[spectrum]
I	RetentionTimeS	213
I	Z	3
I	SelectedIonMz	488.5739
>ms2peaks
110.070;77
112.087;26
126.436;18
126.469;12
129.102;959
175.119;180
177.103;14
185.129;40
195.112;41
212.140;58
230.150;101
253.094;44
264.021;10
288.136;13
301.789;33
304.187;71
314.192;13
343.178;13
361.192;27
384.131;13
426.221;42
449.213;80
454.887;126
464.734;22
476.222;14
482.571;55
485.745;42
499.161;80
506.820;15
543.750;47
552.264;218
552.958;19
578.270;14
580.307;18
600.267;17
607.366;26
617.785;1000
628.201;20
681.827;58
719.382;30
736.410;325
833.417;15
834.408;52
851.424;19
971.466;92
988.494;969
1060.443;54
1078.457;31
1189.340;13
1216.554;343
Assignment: TKMDHDEYIRR
Probability correct: 99%
Explained intensity: 74%
Precursor neutral mass: 1462.700 Da
Order not fixed by the main ion series: Y8-R10
Annotated peaks: 110.070 (Imm-H), 112.087 (Imm-R-NH3), 175.119 (y(1)), 212.140 (b(2)-H2O), 230.150 (b(2)), 253.094 (DH internal), 304.187 (y(4)++), 314.192 (y(2)-NH3), 343.178 (b(3)-H2O), 361.192 (b(3)), 384.131 (MDH internal), 426.221 (y(6)++), 454.887 (y(10)+++), 482.571 (precursor-H2O+++), 485.745 (y(7)-H2O++), 499.161 (MDHD internal), 543.750 (y(8)-NH3++), 552.264 (y(8)++), 607.366 (y(4)), 617.785 (y(9)++), 681.827 (y(10)++), 719.382 (y(5)-NH3), 736.410 (y(5)), 833.417 (y(6)-H2O), 834.408 (y(6)-NH3), 971.466 (y(7)-NH3), 988.494 (y(7)), 1216.554 (y(9)-H2O)

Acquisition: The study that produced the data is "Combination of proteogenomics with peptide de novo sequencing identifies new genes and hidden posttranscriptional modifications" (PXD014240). Sample organism: Sordaria macrospora. Sample conditions: strain: R19027 (wild type); genotype: wild type; genome: PRJNA391581; material: mycelium; time: 7 days; medium: BMM liquid medium; method: trypsin digestion, pH 8. Proteins were subjected to digestion with trypsin.